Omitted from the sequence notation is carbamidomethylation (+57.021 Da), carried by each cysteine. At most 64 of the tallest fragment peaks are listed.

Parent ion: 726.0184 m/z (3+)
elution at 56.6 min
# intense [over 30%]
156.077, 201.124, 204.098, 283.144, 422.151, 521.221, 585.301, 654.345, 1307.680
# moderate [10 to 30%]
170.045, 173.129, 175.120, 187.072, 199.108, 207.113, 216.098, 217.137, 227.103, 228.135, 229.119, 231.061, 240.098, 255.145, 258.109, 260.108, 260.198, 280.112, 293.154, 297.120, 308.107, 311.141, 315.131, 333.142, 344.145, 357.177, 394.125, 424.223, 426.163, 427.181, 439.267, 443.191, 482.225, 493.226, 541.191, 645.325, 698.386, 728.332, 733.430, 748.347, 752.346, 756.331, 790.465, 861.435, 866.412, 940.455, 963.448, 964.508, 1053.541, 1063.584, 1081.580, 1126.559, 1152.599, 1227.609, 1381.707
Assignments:
- 283.144: a2+
- 156.077: y1+
- 654.345: y11++
- 1307.680: y11+
- 394.125: internal YDD
- 255.145: y2+
- 426.163: b3+
- 1063.584: y9-H2O+
- 541.191: b4+
- 311.141: b2+
- 1081.580: y9+
- 344.145: internal DDL
- 645.325: y11-H2O++
- 439.267: y4+
- 790.465: y7+
- 756.331: internal PEYQTH
Top candidate: FYDDLTNPEYQTHLALVH (prob. 0.99)
PTMs: none
Molecular formula: C100H142N24O31
Calculated monoisotopic mass: 2175.0273 Da
Share of listed intensity explained: 34%
Cleavages seen: 9 of 17
Observed mass: 2175.033 Da
Cleavage: one end was not made by the enzyme
Residues the ladder does not order: F1-Y2, L5-N7, P8-E9, Y10-Q11, T12-L14, A15-L16

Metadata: Digest: trypsin. The peptide ions were fragmented by HCD.